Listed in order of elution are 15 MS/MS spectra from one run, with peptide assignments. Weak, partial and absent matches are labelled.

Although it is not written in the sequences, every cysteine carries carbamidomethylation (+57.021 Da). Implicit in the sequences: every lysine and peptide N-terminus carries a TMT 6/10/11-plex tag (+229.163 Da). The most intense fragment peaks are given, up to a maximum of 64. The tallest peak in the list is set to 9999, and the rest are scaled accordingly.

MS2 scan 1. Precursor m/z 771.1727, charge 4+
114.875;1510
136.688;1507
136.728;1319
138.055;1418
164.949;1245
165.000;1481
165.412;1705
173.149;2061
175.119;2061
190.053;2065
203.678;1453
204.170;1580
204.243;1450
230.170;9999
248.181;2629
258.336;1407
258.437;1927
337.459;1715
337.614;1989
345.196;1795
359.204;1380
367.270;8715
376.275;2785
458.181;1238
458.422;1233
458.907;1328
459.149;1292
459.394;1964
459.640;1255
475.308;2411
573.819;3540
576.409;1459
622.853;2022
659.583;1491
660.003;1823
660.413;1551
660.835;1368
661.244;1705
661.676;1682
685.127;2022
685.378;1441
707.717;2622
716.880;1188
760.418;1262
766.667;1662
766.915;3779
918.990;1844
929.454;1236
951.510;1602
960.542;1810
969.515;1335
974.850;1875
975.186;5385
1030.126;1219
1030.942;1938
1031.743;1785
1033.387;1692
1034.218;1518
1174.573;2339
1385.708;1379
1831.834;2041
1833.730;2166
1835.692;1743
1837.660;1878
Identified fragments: {"230.170": "intact tag", "345.196": "b1", "367.270": "y2^2+", "376.275": "y1", "475.308": "y4^2+", "622.853": "b6^2+", "707.717": "y14^3+", "766.667": "parent-17^4+", "766.915": "parent-17^4+ isotope", "918.990": "y12^2+", "960.542": "b4", "1174.573": "b16^2+"}
Top candidate: DKEEQRPSNEVTMETDKK selected as M+1 (medium, 75%)

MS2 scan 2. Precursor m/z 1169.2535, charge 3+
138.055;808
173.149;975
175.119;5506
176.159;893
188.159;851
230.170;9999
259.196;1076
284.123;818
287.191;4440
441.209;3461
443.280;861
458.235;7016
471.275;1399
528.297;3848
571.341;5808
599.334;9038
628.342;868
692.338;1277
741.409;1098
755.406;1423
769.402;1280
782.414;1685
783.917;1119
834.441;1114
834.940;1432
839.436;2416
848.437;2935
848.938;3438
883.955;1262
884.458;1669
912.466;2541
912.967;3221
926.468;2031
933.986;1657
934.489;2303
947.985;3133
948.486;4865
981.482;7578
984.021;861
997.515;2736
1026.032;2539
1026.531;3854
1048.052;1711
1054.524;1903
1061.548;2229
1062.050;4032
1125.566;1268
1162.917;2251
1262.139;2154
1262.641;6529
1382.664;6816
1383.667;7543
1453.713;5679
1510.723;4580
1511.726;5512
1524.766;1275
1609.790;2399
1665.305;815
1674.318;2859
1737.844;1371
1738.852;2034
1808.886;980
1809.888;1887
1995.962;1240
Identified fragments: {"175.119": "y1", "230.170": "intact tag", "259.196": "a1", "287.191": "b1", "441.209": "y4-17", "458.235": "y4", "628.342": "y6", "741.409": "b12-17^2+", "769.402": "b7", "1162.917": "parent-18^3+", "1609.790": "y32^2+"}
Top candidate: GEAGAPGVKGESGSPGEN[Deamidated]GSPGPMGPRGLPGER selected as M+1 (low, 60%)

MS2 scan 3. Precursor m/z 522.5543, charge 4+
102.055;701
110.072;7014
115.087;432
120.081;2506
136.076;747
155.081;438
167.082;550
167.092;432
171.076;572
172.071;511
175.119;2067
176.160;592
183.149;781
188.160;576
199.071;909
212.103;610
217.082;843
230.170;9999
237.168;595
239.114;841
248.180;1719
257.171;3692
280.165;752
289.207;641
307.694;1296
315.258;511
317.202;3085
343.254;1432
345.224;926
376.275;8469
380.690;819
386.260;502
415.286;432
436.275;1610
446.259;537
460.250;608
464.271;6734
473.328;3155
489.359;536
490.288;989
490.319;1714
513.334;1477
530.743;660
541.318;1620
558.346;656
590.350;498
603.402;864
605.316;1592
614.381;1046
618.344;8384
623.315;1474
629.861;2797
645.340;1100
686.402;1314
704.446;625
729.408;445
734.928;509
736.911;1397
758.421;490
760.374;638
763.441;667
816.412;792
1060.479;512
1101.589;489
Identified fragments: {"110.072": "imm. H", "120.081": "imm. F", "155.081": "internal PG", "199.071": "internal DT-18", "217.082": "internal DT", "230.170": "intact tag", "239.114": "internal TH", "257.171": "y2^2+", "289.207": "a1", "307.694": "y3^2+", "317.202": "b1", "376.275": "y1", "415.286": "internal GK", "436.275": "a2", "446.259": "b2-18", "464.271": "b2", "490.288": "y9^3+", "513.334": "y2", "590.350": "a4", "614.381": "y3", "618.344": "b4", "629.861": "y7^2+", "645.340": "internal GKDD", "686.402": "y8^2+", "729.408": "y4", "734.928": "y9^2+", "736.911": "b10^2+", "763.441": "y10^2+"}
Top candidate: SFPGPLGKDDTHK selected as M+1 (high, 99%)
PTMs: only the fixed ones
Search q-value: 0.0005

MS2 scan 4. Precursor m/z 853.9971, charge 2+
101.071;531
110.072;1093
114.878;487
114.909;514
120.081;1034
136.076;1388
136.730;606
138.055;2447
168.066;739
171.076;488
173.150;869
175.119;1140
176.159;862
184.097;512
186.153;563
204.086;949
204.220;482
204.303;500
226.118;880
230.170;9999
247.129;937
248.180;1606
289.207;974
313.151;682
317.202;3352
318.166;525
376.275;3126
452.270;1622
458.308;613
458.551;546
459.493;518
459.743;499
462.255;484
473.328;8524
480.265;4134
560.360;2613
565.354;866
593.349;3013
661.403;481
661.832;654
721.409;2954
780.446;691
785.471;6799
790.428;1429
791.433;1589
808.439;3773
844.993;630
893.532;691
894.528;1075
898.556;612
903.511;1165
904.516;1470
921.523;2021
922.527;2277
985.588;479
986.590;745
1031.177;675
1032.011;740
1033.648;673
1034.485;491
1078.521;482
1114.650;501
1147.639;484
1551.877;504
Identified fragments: {"101.071": "imm. Q", "136.076": "imm. Y", "226.118": "internal PQ", "230.170": "intact tag", "289.207": "a1", "313.151": "internal PQS", "317.202": "b1", "376.275": "y1", "452.270": "a2", "462.255": "b2-18", "473.328": "y2", "480.265": "b2", "560.360": "y3", "565.354": "a3", "593.349": "b3", "721.409": "b4", "780.446": "a5", "785.471": "y5", "790.428": "b5-18", "791.433": "b5-18 isotope", "808.439": "b5", "893.532": "a6", "894.528": "a6 isotope", "898.556": "y6", "903.511": "b6-18", "904.516": "b6-18 isotope", "921.523": "b6", "922.527": "b6 isotope", "985.588": "y7", "986.590": "y7 isotope"}
Top candidate: SYIQSLPQSPK selected as M+1 (high, 99%)
PTMs: only the fixed ones
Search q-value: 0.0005

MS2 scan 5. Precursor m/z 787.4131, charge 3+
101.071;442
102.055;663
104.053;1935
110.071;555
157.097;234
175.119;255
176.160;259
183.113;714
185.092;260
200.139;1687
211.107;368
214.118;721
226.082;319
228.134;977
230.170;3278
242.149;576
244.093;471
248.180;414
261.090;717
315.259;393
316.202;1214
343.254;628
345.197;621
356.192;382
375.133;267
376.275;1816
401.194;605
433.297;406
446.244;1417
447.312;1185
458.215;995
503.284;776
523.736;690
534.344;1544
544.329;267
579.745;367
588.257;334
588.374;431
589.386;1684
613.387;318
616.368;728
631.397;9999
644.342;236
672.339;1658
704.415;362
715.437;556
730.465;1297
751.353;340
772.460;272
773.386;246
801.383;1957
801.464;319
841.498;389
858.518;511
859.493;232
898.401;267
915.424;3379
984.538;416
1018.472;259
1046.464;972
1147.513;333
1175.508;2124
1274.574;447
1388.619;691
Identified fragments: {"101.071": "imm. Q", "102.055": "imm. E", "104.053": "imm. M", "157.097": "internal PS-28", "185.092": "internal PS", "200.139": "internal NI-28", "214.118": "internal VN", "226.082": "internal EN-18", "228.134": "internal NI", "230.170": "intact tag", "242.149": "internal IQ", "244.093": "internal EN", "261.090": "internal ME", "316.202": "y4^2+", "345.197": "b1", "356.192": "internal NIQ", "375.133": "internal ENM", "376.275": "y1", "446.244": "b2", "447.312": "y2", "534.344": "y3", "613.387": "y4-18", "631.397": "y4", "644.342": "a4", "672.339": "b4", "730.465": "y5", "773.386": "a5", "801.383": "b5", "841.498": "y6-17", "858.518": "y6", "898.401": "b6-17", "915.424": "b6", "1018.472": "a7", "1046.464": "b7", "1147.513": "a8", "1175.508": "b8", "1274.574": "b9", "1388.619": "b10"}
Top candidate: DTPEENMEVNIQVPSAK selected as M+1 (high, 99%)
PTMs: only the fixed ones
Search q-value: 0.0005

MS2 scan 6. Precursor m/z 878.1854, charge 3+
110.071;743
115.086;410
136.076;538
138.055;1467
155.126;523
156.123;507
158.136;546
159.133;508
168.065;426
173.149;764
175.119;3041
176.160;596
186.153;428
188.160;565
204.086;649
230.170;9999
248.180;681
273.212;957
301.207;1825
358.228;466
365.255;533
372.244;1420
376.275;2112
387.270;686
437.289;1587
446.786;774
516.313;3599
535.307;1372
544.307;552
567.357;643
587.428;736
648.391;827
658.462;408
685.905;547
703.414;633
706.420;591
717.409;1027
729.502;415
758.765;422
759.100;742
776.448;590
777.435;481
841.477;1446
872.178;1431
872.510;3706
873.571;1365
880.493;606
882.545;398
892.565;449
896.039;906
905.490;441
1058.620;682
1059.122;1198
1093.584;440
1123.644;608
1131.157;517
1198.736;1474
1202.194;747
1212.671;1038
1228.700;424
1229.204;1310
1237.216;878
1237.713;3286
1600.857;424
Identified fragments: {"136.076": "imm. Y", "230.170": "intact tag", "273.212": "a1", "301.207": "b1", "372.244": "b2", "376.275": "y1", "437.289": "y5^2+", "535.307": "b3", "648.391": "b4", "717.409": "b9^2+", "776.448": "b5", "872.178": "parent-17^3+", "872.510": "parent-17^3+ isotope", "873.571": "y5", "905.490": "b6", "1198.736": "y8"}
Top candidate: AAYLQENGKPLDEVLRK selected as M+1 (high, 98%)
PTMs: only the fixed ones
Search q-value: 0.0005

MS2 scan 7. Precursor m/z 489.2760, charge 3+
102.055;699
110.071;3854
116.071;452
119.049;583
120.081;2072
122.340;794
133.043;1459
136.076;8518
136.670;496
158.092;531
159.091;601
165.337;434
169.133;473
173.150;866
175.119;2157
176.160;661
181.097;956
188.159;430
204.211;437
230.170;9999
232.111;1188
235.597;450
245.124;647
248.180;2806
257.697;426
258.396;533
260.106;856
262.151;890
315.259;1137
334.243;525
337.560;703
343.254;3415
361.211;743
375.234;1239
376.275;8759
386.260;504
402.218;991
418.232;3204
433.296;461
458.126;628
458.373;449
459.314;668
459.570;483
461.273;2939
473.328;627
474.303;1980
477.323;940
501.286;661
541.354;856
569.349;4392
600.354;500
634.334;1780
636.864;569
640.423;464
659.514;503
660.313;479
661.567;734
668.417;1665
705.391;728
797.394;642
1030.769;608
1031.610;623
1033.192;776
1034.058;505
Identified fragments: {"102.055": "imm. E", "133.043": "imm. C(cam)", "136.076": "imm. Y", "158.092": "y1-17", "175.119": "y1", "230.170": "intact tag", "245.124": "y2-17", "262.151": "y2", "315.259": "a1", "343.254": "b1", "375.234": "y3", "474.303": "y4", "541.354": "a3", "569.349": "b3", "634.334": "y5", "640.423": "a4", "668.417": "b4", "797.394": "y6"}
Top candidate: LPEVYCVISR selected as M+1 (high, 98%)
PTMs: only the fixed ones
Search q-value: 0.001

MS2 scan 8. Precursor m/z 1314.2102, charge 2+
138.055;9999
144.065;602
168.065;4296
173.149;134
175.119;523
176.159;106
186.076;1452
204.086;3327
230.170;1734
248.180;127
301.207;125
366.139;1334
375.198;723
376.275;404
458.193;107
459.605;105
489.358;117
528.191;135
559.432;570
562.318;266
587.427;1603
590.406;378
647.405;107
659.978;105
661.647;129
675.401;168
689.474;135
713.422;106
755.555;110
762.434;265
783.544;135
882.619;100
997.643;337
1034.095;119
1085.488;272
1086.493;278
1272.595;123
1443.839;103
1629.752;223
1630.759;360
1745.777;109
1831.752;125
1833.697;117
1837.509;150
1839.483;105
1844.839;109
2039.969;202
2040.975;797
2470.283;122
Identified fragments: {"175.119": "y1", "230.170": "intact tag", "375.198": "y3", "559.432": "a1", "587.427": "b1", "755.555": "a3", "783.544": "b3", "882.619": "b4", "997.643": "b5", "1085.488": "y9", "1086.493": "y9 isotope", "1629.752": "y14", "1630.759": "y14 isotope", "2039.969": "y18", "2040.975": "y18 isotope"}
Top candidate: KPVVDCVVSVPSFYTDAER selected as M+1 (medium, 75%)

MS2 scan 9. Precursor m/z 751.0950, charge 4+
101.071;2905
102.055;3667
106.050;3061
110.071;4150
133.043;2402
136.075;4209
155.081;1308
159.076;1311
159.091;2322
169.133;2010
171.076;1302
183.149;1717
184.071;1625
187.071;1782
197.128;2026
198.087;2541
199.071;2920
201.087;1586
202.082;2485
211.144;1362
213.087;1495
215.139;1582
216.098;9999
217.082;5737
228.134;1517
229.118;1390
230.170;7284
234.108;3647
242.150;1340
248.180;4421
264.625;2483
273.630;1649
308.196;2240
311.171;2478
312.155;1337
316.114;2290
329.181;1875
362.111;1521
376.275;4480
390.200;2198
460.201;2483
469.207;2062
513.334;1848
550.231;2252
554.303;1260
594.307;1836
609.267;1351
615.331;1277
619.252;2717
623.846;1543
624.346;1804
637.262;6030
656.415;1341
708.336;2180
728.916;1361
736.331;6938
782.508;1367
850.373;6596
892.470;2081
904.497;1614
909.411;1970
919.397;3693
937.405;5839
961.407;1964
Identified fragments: {"101.071": "imm. Q", "102.055": "imm. E", "106.050": "y1", "133.043": "imm. C(cam)", "136.075": "imm. Y", "216.098": "y2-18", "217.082": "y2-17", "230.170": "intact tag", "234.108": "y2", "308.196": "internal PPL", "316.114": "internal DAE", "329.181": "y3-18", "362.111": "internal CNS", "390.200": "b1", "550.231": "b2", "609.267": "a3", "619.252": "b3-18", "637.262": "b3", "708.336": "a4", "736.331": "b4", "850.373": "b5", "909.411": "a6", "919.397": "b6-18", "937.405": "b6"}
Top candidate: CCSVNSPPLYCNSEIDAEINTLQS selected as M+1 (fairly high, 85%)
PTMs: only the fixed ones
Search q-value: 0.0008

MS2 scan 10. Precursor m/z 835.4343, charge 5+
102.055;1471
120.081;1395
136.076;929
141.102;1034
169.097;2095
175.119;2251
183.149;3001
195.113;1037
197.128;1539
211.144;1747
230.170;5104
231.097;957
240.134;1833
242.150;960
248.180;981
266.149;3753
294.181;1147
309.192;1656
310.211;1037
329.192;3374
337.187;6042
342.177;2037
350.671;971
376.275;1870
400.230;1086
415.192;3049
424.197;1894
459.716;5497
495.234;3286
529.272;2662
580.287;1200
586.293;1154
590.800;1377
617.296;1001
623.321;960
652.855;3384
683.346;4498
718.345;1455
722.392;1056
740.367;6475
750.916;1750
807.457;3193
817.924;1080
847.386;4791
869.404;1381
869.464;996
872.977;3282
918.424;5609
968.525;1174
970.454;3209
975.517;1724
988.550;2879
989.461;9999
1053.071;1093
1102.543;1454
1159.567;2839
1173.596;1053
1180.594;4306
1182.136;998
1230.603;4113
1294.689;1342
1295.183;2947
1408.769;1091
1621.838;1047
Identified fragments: {"102.055": "imm. E", "141.102": "internal AP-28", "169.097": "internal AP", "175.119": "y1", "183.149": "internal PL-28", "195.113": "internal PP", "197.128": "internal PV", "211.144": "internal PL", "230.170": "intact tag", "231.097": "internal ET", "240.134": "internal PAA", "242.150": "internal AIG", "266.149": "internal APP", "310.211": "internal PVL", "329.192": "y3", "337.187": "internal APPA", "342.177": "y7^2+", "529.272": "y5", "586.293": "y6", "590.800": "y12^2+", "617.296": "b3", "683.346": "y7", "718.345": "b4", "740.367": "y8", "847.386": "b5", "869.404": "y9", "918.424": "b6", "970.454": "y10", "988.550": "y17-18^2+", "989.461": "b7", "1102.543": "b8", "1159.567": "b9", "1180.594": "y12", "1230.603": "b10"}
Top candidate: EEETEAAIGAPPAAPEGPETKPVLM[Oxidation]PLTEGPGAEGPR selected as M+3 (very low, 30%); or EEETEAAIGAP[Oxidation]PAAPEGPETKPVLMPLTEGPGAEGPR selected as M+3 (very low, 20%); or EEETEAAIGAPP[Oxidation]AAPEGPETKPVLMPLTEGPGAEGPR selected as M+3 (very low, 20%); or EEETEAAIGAPPAAPEGPETKP[Oxidation]VLMPLTEGPGAEGPR selected as M+3 (very low, 5%)
These differ only in where the modification sits.

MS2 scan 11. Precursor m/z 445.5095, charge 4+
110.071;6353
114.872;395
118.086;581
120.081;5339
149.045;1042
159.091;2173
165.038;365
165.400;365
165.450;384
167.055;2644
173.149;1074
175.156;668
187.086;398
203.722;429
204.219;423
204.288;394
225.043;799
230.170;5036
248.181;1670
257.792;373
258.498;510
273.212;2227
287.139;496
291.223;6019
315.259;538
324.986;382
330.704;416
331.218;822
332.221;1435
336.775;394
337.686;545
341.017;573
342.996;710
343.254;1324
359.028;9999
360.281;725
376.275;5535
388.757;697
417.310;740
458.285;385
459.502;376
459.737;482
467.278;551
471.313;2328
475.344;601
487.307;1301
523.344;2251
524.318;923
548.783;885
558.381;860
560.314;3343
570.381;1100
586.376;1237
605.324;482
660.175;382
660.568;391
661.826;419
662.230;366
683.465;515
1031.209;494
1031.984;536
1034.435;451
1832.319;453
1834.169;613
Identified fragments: {"110.071": "imm. H", "120.081": "imm. F", "230.170": "intact tag", "315.259": "a1", "330.704": "y3^2+", "343.254": "b1", "376.275": "y1", "471.313": "b2", "523.344": "y2", "548.783": "y7^2+", "570.381": "b3", "605.324": "y8^2+", "683.465": "b4"}
Top candidate: IQVLVEADHFK, carrying a sodium ion in place of a proton (+21.982 Da) at an undetermined site (fairly high, 90%)

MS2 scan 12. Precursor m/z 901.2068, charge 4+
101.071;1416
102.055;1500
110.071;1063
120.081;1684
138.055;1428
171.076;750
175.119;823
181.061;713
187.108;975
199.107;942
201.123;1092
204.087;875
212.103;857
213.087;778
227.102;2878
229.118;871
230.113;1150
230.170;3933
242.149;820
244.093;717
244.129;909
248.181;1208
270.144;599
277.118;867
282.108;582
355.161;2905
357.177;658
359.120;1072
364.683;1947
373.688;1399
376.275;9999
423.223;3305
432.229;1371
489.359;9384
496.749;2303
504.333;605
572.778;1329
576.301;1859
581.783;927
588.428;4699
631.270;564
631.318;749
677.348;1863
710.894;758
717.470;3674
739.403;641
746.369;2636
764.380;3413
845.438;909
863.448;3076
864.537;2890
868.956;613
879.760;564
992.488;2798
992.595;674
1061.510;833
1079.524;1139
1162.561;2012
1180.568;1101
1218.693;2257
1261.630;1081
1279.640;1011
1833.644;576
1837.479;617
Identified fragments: {"101.071": "imm. Q", "102.055": "imm. E", "120.081": "imm. F", "187.108": "internal SV", "199.107": "internal PE-28", "201.123": "internal VT", "212.103": "internal TQ-18", "213.087": "internal DP", "227.102": "internal PE", "229.118": "internal VE", "230.113": "internal TQ", "230.170": "intact tag", "242.149": "internal IQ", "244.093": "internal QD", "277.118": "internal FE", "355.161": "internal PEQ", "357.177": "internal IQD", "359.120": "internal QDD", "376.275": "y1", "489.359": "y2", "576.301": "b3", "588.428": "y3", "631.270": "internal PEQFE", "677.348": "b4", "717.470": "y4", "746.369": "b5-18", "764.380": "b5", "863.448": "b6", "864.537": "y5", "992.488": "b7", "992.595": "y6", "1061.510": "b8-18", "1079.524": "b8", "1162.561": "b9-18", "1180.568": "b9", "1218.693": "y8", "1279.640": "b10"}
Top candidate: CSVTSVESTVSSGTQTAIQDDPEQFEVIK selected as M+1 (medium, 75%); or CSVTSVESTVSSGTQTAIQ[Deamidated]DDPEQFEVIK (very low, 20%)
A deamidated peptide is hard to tell from a heavier isotope of the unmodified one.

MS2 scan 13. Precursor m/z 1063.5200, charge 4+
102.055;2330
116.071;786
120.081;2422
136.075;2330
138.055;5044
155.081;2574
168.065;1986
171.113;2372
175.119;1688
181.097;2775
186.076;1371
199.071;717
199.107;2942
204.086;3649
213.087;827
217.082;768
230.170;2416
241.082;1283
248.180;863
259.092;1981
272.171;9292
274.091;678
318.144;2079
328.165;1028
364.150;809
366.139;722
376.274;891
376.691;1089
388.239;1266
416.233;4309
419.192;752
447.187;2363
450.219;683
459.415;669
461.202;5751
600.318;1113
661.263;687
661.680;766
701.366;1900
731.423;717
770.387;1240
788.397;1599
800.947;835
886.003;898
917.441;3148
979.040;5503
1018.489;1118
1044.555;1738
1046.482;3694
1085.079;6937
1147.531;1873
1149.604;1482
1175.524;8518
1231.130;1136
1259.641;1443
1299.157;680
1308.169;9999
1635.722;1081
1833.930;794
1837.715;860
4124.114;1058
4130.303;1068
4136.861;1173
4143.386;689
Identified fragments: {"102.055": "imm. E", "120.081": "imm. F", "136.075": "imm. Y", "155.081": "internal PG", "171.113": "internal AV", "175.119": "y1", "181.097": "internal PT-18", "199.071": "internal SE-18", "199.107": "internal PT", "213.087": "internal DP", "217.082": "internal SE", "230.170": "intact tag", "241.082": "internal EE-18", "259.092": "internal EE", "272.171": "y2", "318.144": "internal PGY", "364.150": "internal TFD", "388.239": "a2", "416.233": "b2", "447.187": "internal PGYE", "461.202": "internal PTFD", "600.318": "b4", "701.366": "b5", "770.387": "b6-18", "788.397": "b6", "800.947": "y14^2+", "886.003": "y16^2+", "917.441": "b7", "979.040": "y17^2+", "1018.489": "a8", "1044.555": "y9", "1046.482": "b8", "1085.079": "y19^2+", "1147.531": "a9", "1149.604": "y20^2+", "1175.524": "b9", "1231.130": "y21^2+", "1259.641": "y22^2+", "1299.157": "y23-18^2+", "1308.169": "y23^2+", "1635.722": "b13"}
Top candidate: GEPSTSEEEPTFDPGYEPDWAVISTVRPQPHLAEPR selected as M+1 (high, 99%)
PTMs: only the fixed ones
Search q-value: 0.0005

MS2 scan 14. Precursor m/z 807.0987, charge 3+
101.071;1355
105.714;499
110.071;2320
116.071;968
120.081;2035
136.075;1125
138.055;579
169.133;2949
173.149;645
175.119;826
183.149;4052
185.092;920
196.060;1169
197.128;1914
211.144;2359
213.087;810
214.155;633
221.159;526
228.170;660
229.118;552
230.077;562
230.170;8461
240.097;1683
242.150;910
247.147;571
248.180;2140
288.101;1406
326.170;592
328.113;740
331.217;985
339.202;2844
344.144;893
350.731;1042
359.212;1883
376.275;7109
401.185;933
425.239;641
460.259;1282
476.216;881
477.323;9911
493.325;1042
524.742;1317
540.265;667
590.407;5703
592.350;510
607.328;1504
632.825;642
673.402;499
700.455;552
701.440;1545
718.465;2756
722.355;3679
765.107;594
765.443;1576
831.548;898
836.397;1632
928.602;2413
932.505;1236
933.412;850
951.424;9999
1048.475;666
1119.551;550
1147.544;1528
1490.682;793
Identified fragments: {"101.071": "imm. Q", "120.081": "imm. F", "169.133": "internal PV-28", "183.149": "internal PL-28", "185.092": "internal DP-28", "197.128": "internal PV", "211.144": "internal PL", "213.087": "internal DP", "214.155": "internal LQ-28", "229.118": "internal LD", "230.077": "internal DN", "230.170": "intact tag", "242.150": "internal LQ", "326.170": "internal DPL", "328.113": "internal DDP", "331.217": "a1", "339.202": "internal PLQ", "344.144": "internal LDD", "350.731": "y4-18^2+", "359.212": "b1", "376.275": "y1", "425.239": "internal DPVL", "460.259": "b2", "477.323": "y2", "540.265": "internal PVLDD", "590.407": "y3", "607.328": "b3", "700.455": "y4-18", "701.440": "y4-17", "718.465": "y4", "722.355": "b4", "831.548": "y5", "836.397": "b5", "928.602": "y6", "933.412": "b6-18", "951.424": "b6", "1048.475": "b7", "1119.551": "a8", "1147.544": "b8", "1490.682": "b11"}
Top candidate: ETFDNDPVLDDPLQITK selected as M+1 (high, 99%)
PTMs: only the fixed ones
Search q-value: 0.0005

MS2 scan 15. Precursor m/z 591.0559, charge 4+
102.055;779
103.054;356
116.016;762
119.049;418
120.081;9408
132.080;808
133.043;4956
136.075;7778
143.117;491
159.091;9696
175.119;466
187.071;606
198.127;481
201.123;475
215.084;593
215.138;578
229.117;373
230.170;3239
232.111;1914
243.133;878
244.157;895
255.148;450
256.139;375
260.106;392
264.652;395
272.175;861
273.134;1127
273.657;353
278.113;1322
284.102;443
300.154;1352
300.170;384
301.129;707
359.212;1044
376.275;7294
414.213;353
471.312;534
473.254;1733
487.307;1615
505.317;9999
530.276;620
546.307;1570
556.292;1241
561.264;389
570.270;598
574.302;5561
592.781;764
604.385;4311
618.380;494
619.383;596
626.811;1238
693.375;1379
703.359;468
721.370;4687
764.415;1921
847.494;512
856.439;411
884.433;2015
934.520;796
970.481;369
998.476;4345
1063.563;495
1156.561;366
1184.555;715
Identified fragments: {"102.055": "imm. E", "120.081": "imm. F", "133.043": "imm. C(cam)", "136.075": "imm. Y", "159.091": "imm. W", "187.071": "internal EG", "201.123": "internal VE-28", "215.138": "internal LE-28", "229.117": "internal VE", "230.170": "intact tag", "232.111": "internal CV-28", "243.133": "internal LE", "244.157": "y2-18^2+", "260.106": "internal CV", "272.175": "internal WL-28", "273.134": "internal NW-28", "278.113": "internal YN", "300.154": "internal LEG", "300.170": "internal WL", "301.129": "internal NW", "359.212": "b1", "376.275": "y1", "414.213": "internal NWL", "473.254": "b2", "487.307": "y2-18", "505.317": "y2", "546.307": "a3", "556.292": "b3-18", "574.302": "b3", "604.385": "y3", "693.375": "a4", "703.359": "b4-18", "721.370": "b4", "764.415": "y4", "856.439": "a5", "884.433": "b5", "934.520": "y6", "970.481": "a6", "998.476": "b6", "1063.563": "y7", "1156.561": "a7", "1184.555": "b7"}
Top candidate: ENTFYNWLEGLCVEK selected as M+1 (high, 99%)
PTMs: only the fixed ones
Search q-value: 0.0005

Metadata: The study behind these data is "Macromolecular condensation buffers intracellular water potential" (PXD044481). Material from Mus musculus was analysed. The proteins were cleaved with trypsin. The fragmentation method was HCD, and the measurements were made on Q Exactive.